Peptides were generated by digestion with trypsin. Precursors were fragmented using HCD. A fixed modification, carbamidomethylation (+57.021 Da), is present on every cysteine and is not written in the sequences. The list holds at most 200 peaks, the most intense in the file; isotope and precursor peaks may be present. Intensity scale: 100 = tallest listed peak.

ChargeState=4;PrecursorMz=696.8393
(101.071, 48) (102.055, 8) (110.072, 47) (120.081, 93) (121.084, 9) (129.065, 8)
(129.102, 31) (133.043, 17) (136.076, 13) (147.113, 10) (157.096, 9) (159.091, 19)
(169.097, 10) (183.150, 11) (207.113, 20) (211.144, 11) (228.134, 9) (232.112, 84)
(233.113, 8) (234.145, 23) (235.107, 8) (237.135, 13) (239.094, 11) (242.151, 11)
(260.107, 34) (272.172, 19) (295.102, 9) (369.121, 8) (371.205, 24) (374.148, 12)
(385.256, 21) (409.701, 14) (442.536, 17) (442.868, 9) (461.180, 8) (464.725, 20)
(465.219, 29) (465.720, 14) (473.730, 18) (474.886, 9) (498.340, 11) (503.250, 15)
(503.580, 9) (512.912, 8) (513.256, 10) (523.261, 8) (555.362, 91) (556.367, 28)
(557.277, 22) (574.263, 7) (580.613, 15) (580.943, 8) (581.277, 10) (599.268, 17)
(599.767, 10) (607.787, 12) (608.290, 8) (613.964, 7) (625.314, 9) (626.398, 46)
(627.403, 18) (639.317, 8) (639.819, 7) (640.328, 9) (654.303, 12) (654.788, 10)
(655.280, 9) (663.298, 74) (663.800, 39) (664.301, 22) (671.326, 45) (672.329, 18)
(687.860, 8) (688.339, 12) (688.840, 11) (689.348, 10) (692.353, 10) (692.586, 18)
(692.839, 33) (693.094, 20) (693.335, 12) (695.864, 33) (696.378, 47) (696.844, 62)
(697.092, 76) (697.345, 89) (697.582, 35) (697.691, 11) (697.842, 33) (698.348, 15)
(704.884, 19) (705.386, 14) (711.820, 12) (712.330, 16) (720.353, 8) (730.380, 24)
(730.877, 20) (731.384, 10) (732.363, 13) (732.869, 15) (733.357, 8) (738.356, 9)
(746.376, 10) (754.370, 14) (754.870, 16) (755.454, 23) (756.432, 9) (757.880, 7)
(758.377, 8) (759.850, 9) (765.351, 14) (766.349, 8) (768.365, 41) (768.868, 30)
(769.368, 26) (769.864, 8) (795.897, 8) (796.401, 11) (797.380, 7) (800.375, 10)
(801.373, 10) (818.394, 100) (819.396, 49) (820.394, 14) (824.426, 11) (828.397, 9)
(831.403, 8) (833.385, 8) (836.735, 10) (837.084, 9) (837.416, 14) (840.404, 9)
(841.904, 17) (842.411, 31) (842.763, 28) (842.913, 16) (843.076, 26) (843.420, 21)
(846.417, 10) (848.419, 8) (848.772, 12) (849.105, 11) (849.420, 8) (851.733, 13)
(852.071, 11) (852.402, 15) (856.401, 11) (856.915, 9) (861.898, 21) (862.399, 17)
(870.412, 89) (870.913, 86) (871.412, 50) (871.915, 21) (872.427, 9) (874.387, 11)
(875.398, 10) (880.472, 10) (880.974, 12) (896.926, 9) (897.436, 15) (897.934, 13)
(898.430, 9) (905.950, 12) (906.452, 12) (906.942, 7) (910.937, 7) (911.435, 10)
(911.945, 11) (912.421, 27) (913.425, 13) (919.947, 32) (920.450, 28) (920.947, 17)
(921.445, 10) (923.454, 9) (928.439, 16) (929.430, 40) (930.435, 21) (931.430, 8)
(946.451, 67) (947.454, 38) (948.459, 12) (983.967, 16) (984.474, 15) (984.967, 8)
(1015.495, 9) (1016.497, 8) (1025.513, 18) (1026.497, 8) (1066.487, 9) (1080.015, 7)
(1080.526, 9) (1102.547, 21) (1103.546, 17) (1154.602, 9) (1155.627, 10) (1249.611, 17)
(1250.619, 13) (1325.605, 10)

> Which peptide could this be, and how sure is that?
CVNSLKEDHNQPLFGVQFNWHSK 99%

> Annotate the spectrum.
101.071 = immonium Q, 102.055 = immonium E, 110.072 = immonium H, 120.081 = immonium F, 121.084 = immonium F 13C, 129.102 = y1-H2O, 133.043 = a1, 147.113 = y1, 157.096 = GV internal, 159.091 = immonium W, 183.150 = PL-CO internal, 211.144 = PL internal, 228.134 = VQ internal, 232.112 = a2, 233.113 = a2 13C, 234.145 = y2, 260.107 = b2, 371.205 = y3, 374.148 = b3, 409.701 = y6^2, 442.536 = b11^3, 442.868 = b11^3 13C, 461.180 = b4, 464.725 = y7-H2O^2, 465.219 = y7-NH3^2, 465.720 = y7-NH3^2 13C, 473.730 = y7^2, 474.886 = b12^3, 523.261 = y8^2, 557.277 = y4, 574.263 = b5, 580.613 = b15^3, 580.943 = b15^3 13C, 581.277 = b15^3 13C2, 599.268 = b10^2, 599.767 = b10^2 13C, 625.314 = y10^2, 654.303 = y5-NH3, 654.788 = b11-NH3^2, 663.298 = b11^2, 663.800 = b11^2 13C, 664.301 = b11^2 13C2, 671.326 = y5, 672.329 = y5 13C, 692.586 = precursor-NH3^4, 692.839 = precursor-NH3^4 13C, 693.094 = precursor-NH3^4 13C2, 711.820 = b12^2, 730.380 = y12^2, 730.877 = y12^2 13C, 731.384 = y12^2 13C2, 759.850 = b13-NH3^2, 768.365 = b13^2, 768.868 = b13^2 13C, 769.368 = b13^2 13C2, 769.864 = b13^2 13C3, 800.375 = y6-H2O, 801.373 = y6-NH3, 818.394 = y6, 819.396 = y6 13C, 820.394 = y6 13C2, 831.403 = b7, 833.385 = b14-NH3^2, 841.904 = b14^2, 842.411 = y21^3, 861.898 = b15-NH3^2, 862.399 = b15-NH3^2 13C, 870.412 = b15^2, 870.913 = b15^2 13C, 871.412 = b15^2 13C2, 871.915 = b15^2 13C3, 910.937 = b16-H2O^2, 911.435 = b16-NH3^2, 911.945 = b16-NH3^2 13C, 919.947 = b16^2, 920.450 = b16^2 13C, 920.947 = b16^2 13C2, 921.445 = b16^2 13C3, 928.439 = y7-H2O, 929.430 = y7-NH3, 930.435 = y7-NH3 13C, 946.451 = y7, 947.454 = y7 13C, 948.459 = y7 13C2, 983.967 = b17^2, 984.474 = b17^2 13C, 984.967 = b17^2 13C2, 1102.547 = y9, 1103.546 = y9 13C, 1249.611 = y10, 1250.619 = y10 13C, 1325.605 = b11

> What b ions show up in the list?
b2, b3, b4, b5, b7, b10, b11, b12, b13, b14, b15, b16 and b17.

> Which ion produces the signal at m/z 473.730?
Peak m/z 473.730 -> y7^2: the last 7 residues (QFNWHSK), charge 2+.

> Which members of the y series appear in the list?
y1, y2, y3, y4, y5, y6, y7, y8, y9, y10, y12 and y21.